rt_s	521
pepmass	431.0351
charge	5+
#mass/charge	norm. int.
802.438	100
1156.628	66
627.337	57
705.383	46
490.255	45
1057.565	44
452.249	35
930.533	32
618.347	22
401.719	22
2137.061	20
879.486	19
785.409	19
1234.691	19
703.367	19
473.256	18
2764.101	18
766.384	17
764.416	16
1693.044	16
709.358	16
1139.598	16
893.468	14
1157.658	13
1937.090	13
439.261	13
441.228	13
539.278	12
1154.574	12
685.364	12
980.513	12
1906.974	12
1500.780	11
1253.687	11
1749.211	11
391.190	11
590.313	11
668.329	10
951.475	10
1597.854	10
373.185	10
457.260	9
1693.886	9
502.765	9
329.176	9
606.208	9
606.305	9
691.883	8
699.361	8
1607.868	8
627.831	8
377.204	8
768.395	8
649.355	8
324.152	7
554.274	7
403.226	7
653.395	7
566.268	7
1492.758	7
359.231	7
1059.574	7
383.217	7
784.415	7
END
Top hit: KAKEPSEKPPEKPSKSERV
Estimated confidence: 0.99
PTMs: none; Monoisotopic mass: 2150.1695 Da; Explained intensity: 55%; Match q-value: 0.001; Stretches of unproven order: K1-E4, S6-K8, E17-V19
Fragment assignments:
324.15  PPE internal
329.18  AKE internal
373.19  SER internal
401.72  y7^2
403.23  y3
439.26  b4-H2O
441.23  b8-NH3^2
452.25  EKPP internal
457.26  b4
490.26  y4
539.28  PSEKP internal
618.35  y5
627.34  y11^2
627.83  y11^2 13C
685.36  PSKSER internal
705.38  y6
784.42  y7-H2O
785.41  y7-NH3
802.44  y7
930.53  y8
1059.57  y9
1139.60  y10-NH3
1156.63  y10
1253.69  y11
1492.76  y13-H2O
1597.85  y14

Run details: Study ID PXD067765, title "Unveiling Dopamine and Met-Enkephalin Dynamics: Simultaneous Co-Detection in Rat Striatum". The sample analysed here came from Rattus norvegicus. Fast-scan cyclic voltammetry at carbon microelectrodes was used to co-detect dopamine and met-enkephalin release in rat striatal slices under electrical stimulation of varying parameters. Peptides released from slices were captured on C18 microbeads and analysed by mass spectrometry to validate the enkephalin signals. Sample conditions: material: striatal slice releasate; extract: C18 microbead capture. Was there a digestion step? No, the peptides were measured without protease treatment. Acquisition instrument: timsTOF Pro 2.